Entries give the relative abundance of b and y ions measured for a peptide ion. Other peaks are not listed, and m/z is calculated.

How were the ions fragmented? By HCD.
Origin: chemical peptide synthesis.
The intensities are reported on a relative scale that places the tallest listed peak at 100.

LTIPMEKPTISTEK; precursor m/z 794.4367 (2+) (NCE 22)
630.829:100 y11^2+
687.371:18 y12^2+
775.420:12 y7
1260.650:24 y11

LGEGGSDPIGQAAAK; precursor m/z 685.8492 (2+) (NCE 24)
147.113:10 y1
171.113:19 b2
218.150:16 y2
289.187:13 y3
300.155:23 b3
357.177:11 b4
360.224:22 y4
378.224:4 y8^2+
414.198:6 b5
488.283:4 y5
501.230:6 b6
536.275:11 y12^2+
545.304:40 y6
600.796:25 y13^2+
616.257:49 b7
629.307:31 y14^2+
658.388:4 y7
713.310:3 b8
755.441:100 y8
826.394:12 b9
870.468:25 y9
883.416:2 b10
957.500:16 y10
1011.474:6 b11
1014.521:16 y11
1071.543:32 y12
1082.511:4 b12
1153.548:5 b13
1200.585:2 y13
1224.585:4 b14
1257.607:5 y14

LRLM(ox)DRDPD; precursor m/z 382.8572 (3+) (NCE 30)
134.045:8 y1
135.600:2 b2^2+
192.142:2 b3^2+
231.098:17 y2
270.192:18 b2
346.124:2 y3
383.277:10 b3
401.224:9 b6^2+
458.737:100 b7^2+
502.226:5 y4
507.263:8 b8^2+
517.240:16 y8^2+
617.253:10 y5
645.339:3 b5
764.288:3 y6

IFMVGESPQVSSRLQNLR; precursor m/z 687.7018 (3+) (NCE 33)
175.119:5 y1
261.160:44 b2
392.200:10 b3
402.246:1 y3
643.389:2 y5
649.370:14 y11^2+
692.886:28 y12^2+
757.408:10 y13^2+
785.918:100 y14^2+
835.453:65 y15^2+
900.973:74 y16^2+
974.507:13 y17^2+

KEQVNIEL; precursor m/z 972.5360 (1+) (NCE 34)
258.145:32 b2
261.145:5 y2
386.203:64 b3
485.272:100 b4
488.271:3 y4
587.340:1 y5
599.315:46 b5
712.399:68 b6
715.398:3 y6
841.441:32 b7

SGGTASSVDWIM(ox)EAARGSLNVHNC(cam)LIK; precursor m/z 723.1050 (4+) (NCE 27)
145.061:15 b2
147.113:12 y1
202.082:19 b3
260.197:4 y2
303.130:25 b4
374.167:19 b5
392.710:10 y6^2+
461.199:7 b6
599.324:4 y10^2+
610.310:8 y16^3+
647.354:12 y5
648.005:15 y17^3+
710.031:25 y18^3+
741.404:8 y13^2+
748.374:74 y19^3+
776.922:10 y14^2+
781.396:43 y20^3+
784.413:19 y6
810.407:72 y21^3+
839.418:100 y22^3+
841.444:18 y15^2+
863.097:49 y23^3+
883.482:12 y7
896.779:6 y24^3+
914.961:49 y16^2+
971.503:46 y17^2+
997.525:8 y8
1064.543:22 y18^2+
1122.057:46 y19^2+
1171.591:11 y20^2+
1254.662:4 y11
1258.623:4 y22^2+